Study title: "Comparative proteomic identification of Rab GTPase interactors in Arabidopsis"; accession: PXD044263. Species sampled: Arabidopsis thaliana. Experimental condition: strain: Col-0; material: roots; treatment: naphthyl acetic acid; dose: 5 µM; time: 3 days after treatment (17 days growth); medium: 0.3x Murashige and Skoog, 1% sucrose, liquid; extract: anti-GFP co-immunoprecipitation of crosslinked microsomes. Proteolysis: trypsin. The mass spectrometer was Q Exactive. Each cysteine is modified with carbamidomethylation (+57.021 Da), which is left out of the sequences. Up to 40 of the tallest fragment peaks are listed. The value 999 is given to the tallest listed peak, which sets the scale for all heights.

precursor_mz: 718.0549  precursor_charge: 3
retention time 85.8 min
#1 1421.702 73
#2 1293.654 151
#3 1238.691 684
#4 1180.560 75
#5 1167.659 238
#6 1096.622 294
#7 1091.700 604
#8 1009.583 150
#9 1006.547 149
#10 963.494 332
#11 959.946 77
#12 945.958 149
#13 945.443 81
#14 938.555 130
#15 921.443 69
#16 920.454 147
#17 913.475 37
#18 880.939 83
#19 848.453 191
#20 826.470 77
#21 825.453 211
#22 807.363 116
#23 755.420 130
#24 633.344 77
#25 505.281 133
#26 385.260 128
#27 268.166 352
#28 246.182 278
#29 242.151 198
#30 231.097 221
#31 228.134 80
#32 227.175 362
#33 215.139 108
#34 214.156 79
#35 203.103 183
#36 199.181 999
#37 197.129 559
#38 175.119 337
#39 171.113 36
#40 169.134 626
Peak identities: {"y2": 246.18, "y4": 505.28, "y5": 633.34, "y8": 1006.55, "y12++": 755.42, "y14++": 848.45, "y16++": 963.49, "b2": 227.18, "a2": 199.18}
Proposed peptide: ILTEADFSRLPYLQCVVK - 90%
Formula: C98H158N24O28S
Measured neutral mass: 2151.143 Da
Stretches of unproven order: T3-E4, A5-D6, F7-L10, P11-L13, C15-V16, V17-K18